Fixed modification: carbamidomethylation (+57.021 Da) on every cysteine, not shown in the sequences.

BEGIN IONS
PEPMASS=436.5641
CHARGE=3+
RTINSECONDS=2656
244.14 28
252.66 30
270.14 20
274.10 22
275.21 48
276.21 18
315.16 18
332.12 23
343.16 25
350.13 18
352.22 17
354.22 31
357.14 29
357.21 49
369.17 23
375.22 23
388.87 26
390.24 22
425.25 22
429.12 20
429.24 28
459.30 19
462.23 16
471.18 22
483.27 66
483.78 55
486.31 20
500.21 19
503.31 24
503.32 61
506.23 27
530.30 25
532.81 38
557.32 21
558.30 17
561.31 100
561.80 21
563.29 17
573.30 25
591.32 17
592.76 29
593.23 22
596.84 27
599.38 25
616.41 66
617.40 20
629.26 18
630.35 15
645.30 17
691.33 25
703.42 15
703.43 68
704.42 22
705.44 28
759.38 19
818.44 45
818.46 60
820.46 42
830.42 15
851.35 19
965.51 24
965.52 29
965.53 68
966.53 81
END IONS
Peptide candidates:
1) DAGVFDSIIDKK [confident]
Chemical formula: C58H94N14O20
Calculated monoisotopic mass: 1306.6769 Da
Error: -4.9 ppm
Matched intensity: 41%
Bond coverage: 10 of 11
From protein: Dihydromethanophenazine:CoB--CoM heterodisulfide reductase subunit D (NEF87_004857, A0ABY6HYH4)
Protein positions: 162-173
Measured neutral mass: 1306.670 Da
What each peak is: 561.31 [y(10)^2], 966.53 [y(8) 13C], 703.43 [y(6)], 965.53 [y(8)], 483.27 [y(8)^2], 616.41 [y(5)], 503.32 [y(4)], 818.46 [y(7)], 275.21 [y(2)], 532.81 [y(9)^2], 596.84 [y(11)^2], 343.16 [b(4)], 599.38 [y(5)-NH3], 390.24 [y(3)], 350.13 [int. FDS], 352.22 [y(6)^2]

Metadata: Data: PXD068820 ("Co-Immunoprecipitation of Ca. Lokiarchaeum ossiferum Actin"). This sample is of Candidatus Lokiarchaeum ossiferum origin. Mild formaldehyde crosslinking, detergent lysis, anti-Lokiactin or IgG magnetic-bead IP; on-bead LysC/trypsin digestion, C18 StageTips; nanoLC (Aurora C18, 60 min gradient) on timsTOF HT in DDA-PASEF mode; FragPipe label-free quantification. Sample details: material: formaldehyde-crosslinked cell lysate; treatment: anti-Lokiactin antibody pull-down; extract: immunoprecipitation, on-bead digest. Proteolytic enzyme: trypsin. Recorded on timsTOF HT.